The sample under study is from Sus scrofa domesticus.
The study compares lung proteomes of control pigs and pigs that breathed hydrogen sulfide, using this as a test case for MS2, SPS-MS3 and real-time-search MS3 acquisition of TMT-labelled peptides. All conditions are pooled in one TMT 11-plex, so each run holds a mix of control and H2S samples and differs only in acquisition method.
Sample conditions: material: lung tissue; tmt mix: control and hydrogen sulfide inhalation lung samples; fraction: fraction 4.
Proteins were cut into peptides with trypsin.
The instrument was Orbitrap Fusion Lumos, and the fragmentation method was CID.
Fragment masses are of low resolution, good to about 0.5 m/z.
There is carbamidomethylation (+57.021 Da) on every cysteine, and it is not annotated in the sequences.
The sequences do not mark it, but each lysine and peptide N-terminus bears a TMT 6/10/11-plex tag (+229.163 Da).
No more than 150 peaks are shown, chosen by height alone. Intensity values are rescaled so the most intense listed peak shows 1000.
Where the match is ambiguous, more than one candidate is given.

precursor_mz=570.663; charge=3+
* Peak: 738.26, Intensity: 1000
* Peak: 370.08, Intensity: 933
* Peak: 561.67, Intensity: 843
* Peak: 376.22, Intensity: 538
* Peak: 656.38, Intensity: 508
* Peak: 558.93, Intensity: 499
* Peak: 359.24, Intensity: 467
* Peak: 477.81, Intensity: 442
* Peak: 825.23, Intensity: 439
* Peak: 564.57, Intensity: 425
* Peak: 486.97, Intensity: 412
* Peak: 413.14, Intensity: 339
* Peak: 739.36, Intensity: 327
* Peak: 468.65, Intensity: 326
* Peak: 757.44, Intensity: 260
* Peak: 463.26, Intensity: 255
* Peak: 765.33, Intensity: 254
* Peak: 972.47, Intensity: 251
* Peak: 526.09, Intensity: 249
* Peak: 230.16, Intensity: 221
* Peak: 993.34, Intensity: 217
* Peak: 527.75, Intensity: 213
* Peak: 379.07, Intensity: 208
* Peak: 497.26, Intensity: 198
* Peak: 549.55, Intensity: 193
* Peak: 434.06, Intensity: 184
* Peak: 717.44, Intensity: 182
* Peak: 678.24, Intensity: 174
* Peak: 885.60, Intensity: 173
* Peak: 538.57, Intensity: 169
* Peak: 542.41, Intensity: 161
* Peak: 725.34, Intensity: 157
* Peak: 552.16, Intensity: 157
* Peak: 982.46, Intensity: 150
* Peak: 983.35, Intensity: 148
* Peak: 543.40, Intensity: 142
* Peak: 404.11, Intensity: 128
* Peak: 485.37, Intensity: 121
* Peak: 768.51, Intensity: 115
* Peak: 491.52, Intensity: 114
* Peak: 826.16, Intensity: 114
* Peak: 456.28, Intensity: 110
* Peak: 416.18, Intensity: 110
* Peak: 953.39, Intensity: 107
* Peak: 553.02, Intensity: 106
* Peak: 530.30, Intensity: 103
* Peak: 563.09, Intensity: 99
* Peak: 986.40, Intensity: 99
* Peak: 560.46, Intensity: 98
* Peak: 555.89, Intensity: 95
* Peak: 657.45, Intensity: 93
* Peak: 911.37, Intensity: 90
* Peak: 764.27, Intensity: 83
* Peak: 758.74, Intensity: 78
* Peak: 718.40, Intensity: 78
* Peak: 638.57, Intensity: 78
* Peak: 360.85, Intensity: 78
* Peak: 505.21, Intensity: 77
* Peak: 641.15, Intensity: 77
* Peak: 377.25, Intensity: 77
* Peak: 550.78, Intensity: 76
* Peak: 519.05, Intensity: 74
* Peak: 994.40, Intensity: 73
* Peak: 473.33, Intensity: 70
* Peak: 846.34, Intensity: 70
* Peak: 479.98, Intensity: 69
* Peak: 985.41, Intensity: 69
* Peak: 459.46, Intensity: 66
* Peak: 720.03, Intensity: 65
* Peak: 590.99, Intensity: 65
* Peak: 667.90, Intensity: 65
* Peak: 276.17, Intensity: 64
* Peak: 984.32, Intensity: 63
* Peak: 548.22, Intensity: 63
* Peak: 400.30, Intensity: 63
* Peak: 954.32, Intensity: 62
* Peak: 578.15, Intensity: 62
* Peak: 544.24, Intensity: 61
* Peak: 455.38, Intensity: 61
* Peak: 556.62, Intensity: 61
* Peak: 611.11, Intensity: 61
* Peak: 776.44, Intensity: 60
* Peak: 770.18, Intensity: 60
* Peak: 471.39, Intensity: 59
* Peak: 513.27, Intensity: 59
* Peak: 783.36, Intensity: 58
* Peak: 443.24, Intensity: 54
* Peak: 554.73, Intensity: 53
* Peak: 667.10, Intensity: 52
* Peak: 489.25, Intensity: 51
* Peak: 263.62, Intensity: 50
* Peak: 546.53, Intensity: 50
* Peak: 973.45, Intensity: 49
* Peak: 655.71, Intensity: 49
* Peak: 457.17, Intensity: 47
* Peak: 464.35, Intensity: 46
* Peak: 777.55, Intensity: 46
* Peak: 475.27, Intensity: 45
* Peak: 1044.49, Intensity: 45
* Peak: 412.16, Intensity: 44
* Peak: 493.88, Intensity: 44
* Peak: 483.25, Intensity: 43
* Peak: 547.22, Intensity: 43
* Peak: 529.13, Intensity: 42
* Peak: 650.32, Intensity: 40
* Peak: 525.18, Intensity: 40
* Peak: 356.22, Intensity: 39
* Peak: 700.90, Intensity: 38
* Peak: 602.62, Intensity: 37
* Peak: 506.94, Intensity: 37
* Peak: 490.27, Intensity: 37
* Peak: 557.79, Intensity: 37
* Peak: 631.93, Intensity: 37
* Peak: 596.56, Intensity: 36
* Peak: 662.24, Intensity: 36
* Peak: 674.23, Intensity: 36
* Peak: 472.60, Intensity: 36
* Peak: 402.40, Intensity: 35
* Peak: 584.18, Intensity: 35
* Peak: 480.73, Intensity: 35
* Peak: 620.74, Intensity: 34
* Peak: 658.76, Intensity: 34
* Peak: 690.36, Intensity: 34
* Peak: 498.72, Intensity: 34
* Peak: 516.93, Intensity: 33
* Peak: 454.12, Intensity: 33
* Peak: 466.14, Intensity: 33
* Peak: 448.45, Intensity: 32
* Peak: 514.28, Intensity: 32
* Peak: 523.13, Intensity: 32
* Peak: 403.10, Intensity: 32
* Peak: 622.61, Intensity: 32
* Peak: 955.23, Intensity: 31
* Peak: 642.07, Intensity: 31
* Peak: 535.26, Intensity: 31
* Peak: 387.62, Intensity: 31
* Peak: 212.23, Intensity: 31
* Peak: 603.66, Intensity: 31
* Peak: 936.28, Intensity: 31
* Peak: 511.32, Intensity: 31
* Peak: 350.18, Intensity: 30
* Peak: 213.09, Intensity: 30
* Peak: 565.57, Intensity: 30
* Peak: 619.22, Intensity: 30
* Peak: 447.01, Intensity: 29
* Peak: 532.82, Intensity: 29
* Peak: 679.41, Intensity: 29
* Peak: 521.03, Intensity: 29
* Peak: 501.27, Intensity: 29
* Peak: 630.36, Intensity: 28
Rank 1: LLSLTQSPDLHTR [0.99]
PTMs: only the fixed ones
Elemental formula: C72[13C]4H129N20[15N]O23
Calculated monoisotopic mass: 1708.9675 Da
Bonds covered: 7 of 12
Observed mass: 1708.967 Da
Order not fixed by the main ion series: L1-L2, S3-L4, P8-L10, H11-T12
Identified fragments: [(413.14, "y3"), (738.26, "y6"), (370.08, "y6(2+)"), (825.23, "y7"), (953.39, "y8"), (527.75, "y9(2+)"), (456.28, "b2"), (656.38, "b4"), (757.44, "b5"), (972.47, "b7"), (486.97, "b7(2+)"), (768.51, "b12(2+)"), (404.11, "y7-H2O(2+)"), (526.09, "y4 or b8-H2O(2+)"), (564.57, "p-H2O(3+)"), (657.45, "b4 isotope"), (739.36, "y6 isotope"), (826.16, "y7 isotope"), (954.32, "y8 isotope"), (973.45, "b7 isotope")]